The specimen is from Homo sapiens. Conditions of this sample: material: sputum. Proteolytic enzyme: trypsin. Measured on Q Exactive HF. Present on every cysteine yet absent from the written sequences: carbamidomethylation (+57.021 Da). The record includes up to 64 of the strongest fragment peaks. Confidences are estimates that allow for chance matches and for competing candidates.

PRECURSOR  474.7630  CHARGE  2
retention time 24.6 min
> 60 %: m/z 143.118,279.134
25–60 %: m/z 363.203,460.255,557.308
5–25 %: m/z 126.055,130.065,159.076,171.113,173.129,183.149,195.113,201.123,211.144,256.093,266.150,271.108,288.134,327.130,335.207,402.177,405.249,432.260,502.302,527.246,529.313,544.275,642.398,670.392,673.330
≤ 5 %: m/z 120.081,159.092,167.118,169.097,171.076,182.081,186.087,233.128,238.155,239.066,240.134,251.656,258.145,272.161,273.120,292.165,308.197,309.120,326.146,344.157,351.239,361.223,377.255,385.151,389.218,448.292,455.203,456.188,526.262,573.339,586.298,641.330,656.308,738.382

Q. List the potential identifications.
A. IPPPPPAPY
Confidence: very strong, 99%

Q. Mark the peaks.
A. 182.081 -> y1, 183.149 -> a2, 211.144 -> b2, 266.150 -> PPA internal, 279.134 -> y2, 292.165 -> PPP internal, 308.197 -> b3, 363.203 -> PPPA internal, 377.255 -> a4, 389.218 -> PPPP internal, 405.249 -> b4, 460.255 -> PPPPA internal, 502.302 -> b5, 544.275 -> y5, 557.308 -> PPPPPA internal, 641.330 -> y6, 642.398 -> a7, 670.392 -> b7, 738.382 -> y7

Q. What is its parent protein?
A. Submaxillary gland androgen-regulated protein 3B (SMR3B, P02814), residues 59 to 67.